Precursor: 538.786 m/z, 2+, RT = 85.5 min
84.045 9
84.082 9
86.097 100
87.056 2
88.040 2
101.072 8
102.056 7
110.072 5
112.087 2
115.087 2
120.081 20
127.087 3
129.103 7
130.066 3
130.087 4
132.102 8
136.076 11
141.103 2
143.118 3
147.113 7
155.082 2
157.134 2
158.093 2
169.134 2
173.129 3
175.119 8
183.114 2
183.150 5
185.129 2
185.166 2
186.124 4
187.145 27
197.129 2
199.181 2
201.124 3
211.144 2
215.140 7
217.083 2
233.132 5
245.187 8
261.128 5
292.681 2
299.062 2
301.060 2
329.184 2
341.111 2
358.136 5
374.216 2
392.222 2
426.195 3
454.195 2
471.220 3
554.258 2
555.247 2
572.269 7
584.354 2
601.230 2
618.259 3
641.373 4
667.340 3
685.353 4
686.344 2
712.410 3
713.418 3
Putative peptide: TIQNDIM[Oxidation]LL (likely, 75%)
Neutral mass: 1075.557 Da
Fragment assignments:
84.045: imm(Q-NH3)
86.097: imm(L/I)
87.056: imm(N)
88.040: imm(D)
101.072: imm(Q)
132.102: y1
187.145: a2
197.129: b2-H2O
215.140: b2
233.132: internal IM[Oxidation]-CO
245.187: y2
261.128: internal IM[Oxidation]
358.136: internal QND
392.222: y3
471.220: internal IQND
554.258: b5-H2O
555.247: b5-NH3
572.269: b5
667.340: b6-H2O
685.353: b6

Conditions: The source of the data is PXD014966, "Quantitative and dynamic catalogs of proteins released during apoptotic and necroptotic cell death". organism=Homo sapiens. The sample: time: 3 h; method: label-free. Digestion: trypsin. Spectra were acquired by HCD fragmentation.